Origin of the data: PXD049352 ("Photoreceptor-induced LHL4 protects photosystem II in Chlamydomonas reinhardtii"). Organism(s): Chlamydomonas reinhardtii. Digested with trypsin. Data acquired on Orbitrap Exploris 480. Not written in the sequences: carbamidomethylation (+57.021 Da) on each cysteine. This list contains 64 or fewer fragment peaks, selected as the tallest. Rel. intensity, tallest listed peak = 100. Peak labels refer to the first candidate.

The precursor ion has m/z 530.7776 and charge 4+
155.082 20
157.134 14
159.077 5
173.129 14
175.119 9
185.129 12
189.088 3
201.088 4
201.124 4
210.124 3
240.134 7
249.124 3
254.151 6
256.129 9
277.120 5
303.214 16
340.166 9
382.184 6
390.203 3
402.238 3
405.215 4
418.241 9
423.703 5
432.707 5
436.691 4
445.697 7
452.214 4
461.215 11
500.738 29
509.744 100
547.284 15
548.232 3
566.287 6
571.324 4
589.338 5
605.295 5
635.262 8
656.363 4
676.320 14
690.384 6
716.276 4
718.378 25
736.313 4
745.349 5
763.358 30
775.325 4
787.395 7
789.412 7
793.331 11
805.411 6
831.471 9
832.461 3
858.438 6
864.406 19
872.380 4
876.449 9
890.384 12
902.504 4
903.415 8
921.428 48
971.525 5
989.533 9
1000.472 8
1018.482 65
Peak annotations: internal PG = 155.082 | a2 = 157.134 | internal AS = 159.077 | internal SL-CO = 173.129 | b2 = 185.129 | internal TS = 189.088 | internal AE = 201.088 | internal SL = 201.124 | internal FE-CO = 249.124 | internal PGT = 256.129 | internal FE = 277.120 | y2 = 303.214 | y9 3+ = 340.166 | y6 2+ = 382.184 | internal FEL = 390.203 | internal EKF = 405.215 | y3 = 418.241 | y7-H2O 2+ = 423.703 | y7 2+ = 432.707 | y8-H2O 2+ = 452.214 | y8 2+ = 461.215 | y9-H2O 2+ = 500.738 | y9 2+ = 509.744 | y4 = 547.284 | y10 2+ = 566.287 | b5-H2O = 571.324 | b5 = 589.338 | a6 = 690.384 | b6 = 718.378 | y6-H2O = 745.349 | y6 = 763.358 | y7 = 864.406 | b8 = 902.504 | y8-H2O = 903.415 | y8 = 921.428 | b9-H2O = 971.525 | b9 = 989.533 | y9-H2O = 1000.472 | y9 = 1018.482
Putative IDs: {"IAEKFELASLPGTSEEDRK": "99%"}
Modified residues: none | Chemical formula: C92H150N24O33 | Calculated monoisotopic mass: 2119.0797 Da | Precursor mass error: +0.7 ppm | Backbone bonds with an ion: 12 of 18 | Source protein: NADH:ubiquinone reductase (non-electrogenic) (CHLRE_05g232200v5, A0A2K3DS00) | Precursor neutral mass: 2119.081 Da | Order not shown by the fragments: I1-A2, E3-F5, L7-A8, S14-E15, R18-K19